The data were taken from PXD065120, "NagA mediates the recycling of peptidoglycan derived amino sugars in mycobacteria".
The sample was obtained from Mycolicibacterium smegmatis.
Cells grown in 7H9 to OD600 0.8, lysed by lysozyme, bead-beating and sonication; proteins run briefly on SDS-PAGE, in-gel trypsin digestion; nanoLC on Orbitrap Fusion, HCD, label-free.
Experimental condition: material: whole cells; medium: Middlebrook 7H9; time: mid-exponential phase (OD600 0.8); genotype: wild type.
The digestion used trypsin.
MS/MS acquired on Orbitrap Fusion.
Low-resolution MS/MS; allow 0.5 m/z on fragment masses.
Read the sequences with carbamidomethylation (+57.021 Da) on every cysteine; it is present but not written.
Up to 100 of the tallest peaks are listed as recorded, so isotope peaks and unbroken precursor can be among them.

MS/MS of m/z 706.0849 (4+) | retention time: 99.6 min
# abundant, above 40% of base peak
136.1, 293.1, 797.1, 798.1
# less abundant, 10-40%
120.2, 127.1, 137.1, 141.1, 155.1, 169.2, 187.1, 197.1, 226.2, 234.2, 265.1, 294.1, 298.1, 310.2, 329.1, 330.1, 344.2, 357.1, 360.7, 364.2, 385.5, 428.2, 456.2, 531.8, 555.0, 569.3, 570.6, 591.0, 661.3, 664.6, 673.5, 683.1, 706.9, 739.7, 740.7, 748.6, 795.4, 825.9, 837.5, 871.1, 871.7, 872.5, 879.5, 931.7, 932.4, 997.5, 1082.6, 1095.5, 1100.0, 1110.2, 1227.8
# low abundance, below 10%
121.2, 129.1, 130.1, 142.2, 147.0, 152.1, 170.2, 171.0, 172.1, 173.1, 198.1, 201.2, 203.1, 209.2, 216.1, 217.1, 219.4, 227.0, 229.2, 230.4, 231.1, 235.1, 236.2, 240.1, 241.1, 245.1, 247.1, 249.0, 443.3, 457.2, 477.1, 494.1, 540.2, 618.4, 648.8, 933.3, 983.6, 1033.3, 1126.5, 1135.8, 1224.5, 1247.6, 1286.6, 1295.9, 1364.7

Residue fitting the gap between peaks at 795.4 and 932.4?
The match is histidine (H): gap 137.0, residue mass 137.1.

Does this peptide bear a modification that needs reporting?
Negative.

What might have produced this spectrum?
1. LTDFMVEFVFPAEAEYHAYREEK | 0.99

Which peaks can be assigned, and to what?
* 147.0 = y1
* 203.1 = y3^2+
* 795.4 = y6
* 932.4 = y7
* 1095.5 = y8
* 1224.5 = y9
* 748.6 = y12^2+
* 797.1 = y13^2+
* 531.8 = y13^3+
* 477.1 = b4
* 983.6 = b8
* 1082.6 = b9
* 129.1 = y1-18
* 197.1 = b2-18
* 187.1 = a2
* 120.2 = imm F
* 136.1 = imm Y
* 933.3 = y7 isotope

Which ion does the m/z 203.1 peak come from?
The peak at m/z 203.1 is assigned to y3^2+, which represents the last 3 residues (EEK), charge 2+.